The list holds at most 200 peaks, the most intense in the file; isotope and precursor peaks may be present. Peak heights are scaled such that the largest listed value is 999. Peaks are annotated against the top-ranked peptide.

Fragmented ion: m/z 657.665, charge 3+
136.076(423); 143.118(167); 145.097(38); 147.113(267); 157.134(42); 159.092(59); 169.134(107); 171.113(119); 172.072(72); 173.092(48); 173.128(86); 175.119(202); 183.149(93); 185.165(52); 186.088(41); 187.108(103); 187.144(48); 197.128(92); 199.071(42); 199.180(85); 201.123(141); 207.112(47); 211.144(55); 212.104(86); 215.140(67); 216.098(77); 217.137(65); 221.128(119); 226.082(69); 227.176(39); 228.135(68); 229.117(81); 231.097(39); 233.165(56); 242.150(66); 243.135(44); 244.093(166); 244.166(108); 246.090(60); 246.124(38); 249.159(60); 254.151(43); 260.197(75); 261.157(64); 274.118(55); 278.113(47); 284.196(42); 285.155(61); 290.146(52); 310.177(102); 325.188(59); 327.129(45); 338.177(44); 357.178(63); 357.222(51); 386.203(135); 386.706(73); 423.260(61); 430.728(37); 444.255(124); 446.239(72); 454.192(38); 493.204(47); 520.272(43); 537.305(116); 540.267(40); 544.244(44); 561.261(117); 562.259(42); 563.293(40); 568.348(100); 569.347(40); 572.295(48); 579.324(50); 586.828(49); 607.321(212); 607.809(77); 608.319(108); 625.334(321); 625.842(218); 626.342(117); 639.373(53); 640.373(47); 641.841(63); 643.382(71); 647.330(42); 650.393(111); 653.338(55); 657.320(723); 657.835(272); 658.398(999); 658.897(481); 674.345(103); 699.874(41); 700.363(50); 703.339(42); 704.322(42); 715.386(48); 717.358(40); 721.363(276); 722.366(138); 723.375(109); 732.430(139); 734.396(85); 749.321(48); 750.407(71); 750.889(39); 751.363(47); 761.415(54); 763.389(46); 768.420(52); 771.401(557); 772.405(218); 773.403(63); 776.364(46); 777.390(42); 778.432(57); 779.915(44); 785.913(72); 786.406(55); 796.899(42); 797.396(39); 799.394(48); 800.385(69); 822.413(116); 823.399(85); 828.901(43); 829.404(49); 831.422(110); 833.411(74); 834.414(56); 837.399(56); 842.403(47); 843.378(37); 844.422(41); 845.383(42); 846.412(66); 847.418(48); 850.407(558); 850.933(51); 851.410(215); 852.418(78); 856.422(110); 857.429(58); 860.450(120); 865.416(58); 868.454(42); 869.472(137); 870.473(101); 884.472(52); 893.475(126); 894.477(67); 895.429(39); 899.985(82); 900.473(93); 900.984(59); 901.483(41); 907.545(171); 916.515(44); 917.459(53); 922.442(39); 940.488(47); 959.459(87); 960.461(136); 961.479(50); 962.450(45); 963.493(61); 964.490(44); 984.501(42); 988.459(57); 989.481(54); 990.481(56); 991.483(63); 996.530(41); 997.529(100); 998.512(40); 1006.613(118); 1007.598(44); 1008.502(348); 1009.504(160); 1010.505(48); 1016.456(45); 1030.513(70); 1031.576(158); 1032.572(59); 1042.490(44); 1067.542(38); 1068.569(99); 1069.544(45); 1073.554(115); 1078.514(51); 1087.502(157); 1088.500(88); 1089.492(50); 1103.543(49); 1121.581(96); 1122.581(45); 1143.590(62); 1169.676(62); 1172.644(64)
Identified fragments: y1 = 147.113, y2 = 260.197, y3 = 423.260, y4 = 537.305, y5 = 650.393, y7 = 893.475, y8 = 1008.502, y9 = 1121.581, b3 = 357.222, b4 = 444.255, b5 = 607.321, b6 = 721.363, b7 = 850.407, b8 = 963.493, b9 = 1078.514, y4-NH3 = 520.272, y6-NH3 = 761.415, y8-H2O = 990.481, y8-NH3 = 991.483, a5 = 579.324, a7 = 822.413, int(NEL) = 357.178, Imm-Y = 136.076, b5 isotope = 608.319, b6 isotope = 722.366, b6 2nd isotope = 723.375, b7 isotope = 851.410, b7 2nd isotope = 852.418, y7 isotope = 894.477, b8 isotope = 964.490, y8 isotope = 1009.504, y8 2nd isotope = 1010.505, y9 isotope = 1122.581
Putative peptide: RVTSYNELDDQLNYLK (99%)
Intensity explained: 23%
Source protein: Dolichyl-diphosphooligosaccharide--protein glycosyltransferase subunit 1 (100116460, A0A7M7J4Z7)
Protein's organism: Nasonia vitripennis
Observed mass: 1969.973 Da
Stretches of unproven order: R1-T3, D10-Q11

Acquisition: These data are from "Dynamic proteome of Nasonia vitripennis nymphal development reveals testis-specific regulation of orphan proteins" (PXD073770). Sample origin: Nasonia vitripennis. enzyme=trypsin. Instrument: Q Exactive HF.